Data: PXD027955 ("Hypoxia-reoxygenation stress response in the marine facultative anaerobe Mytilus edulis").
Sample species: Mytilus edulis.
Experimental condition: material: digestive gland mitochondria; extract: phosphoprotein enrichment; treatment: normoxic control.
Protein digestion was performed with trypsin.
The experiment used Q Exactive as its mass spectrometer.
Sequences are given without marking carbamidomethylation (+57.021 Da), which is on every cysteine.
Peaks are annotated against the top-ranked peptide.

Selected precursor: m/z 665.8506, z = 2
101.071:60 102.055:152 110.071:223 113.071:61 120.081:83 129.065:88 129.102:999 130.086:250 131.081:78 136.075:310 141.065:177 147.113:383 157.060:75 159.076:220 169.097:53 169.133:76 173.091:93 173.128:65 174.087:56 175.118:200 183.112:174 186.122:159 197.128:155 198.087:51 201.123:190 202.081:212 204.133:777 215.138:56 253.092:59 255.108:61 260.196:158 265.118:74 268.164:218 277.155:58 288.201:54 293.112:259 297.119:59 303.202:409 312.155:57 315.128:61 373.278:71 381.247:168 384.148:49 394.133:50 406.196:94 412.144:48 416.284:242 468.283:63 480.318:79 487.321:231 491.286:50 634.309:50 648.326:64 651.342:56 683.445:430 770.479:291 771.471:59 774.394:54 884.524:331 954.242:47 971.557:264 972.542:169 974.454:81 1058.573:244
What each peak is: y(1)+ (147.113), y(2)+ (204.133), y(3)+ (303.202), y(4)+ (416.284), y(5)+ (487.321), y(7)+ (683.445), y(8)+ (770.479), y(9)+ (884.524), y(10)+ (971.557), y(11)+ (1058.573), b(2)+ (159.076), y(1)-H2O+ (129.102), y(1)-NH3+ (130.086), y(2)-H2O+ (186.122), b(2)-H2O+ (141.065), b(3)-H2O+ (255.108), a(2)+ (131.081), PV-CO internal (169.133), NS-CO internal (174.087), PV internal (197.128), NS internal (202.081), PVA internal (268.164), PVAL internal (381.247), PVALV internal (480.318)
Best candidate: GTNSSNSPVALVGK
Confidence: very high
Other candidates: -
Mods: none
Calculated monoisotopic mass: 1329.6888 Da
Error: -1.6 ppm
Matched intensity: 63%
Bonds covered: 11 of 13
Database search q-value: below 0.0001
Taxon: Mytilus edulis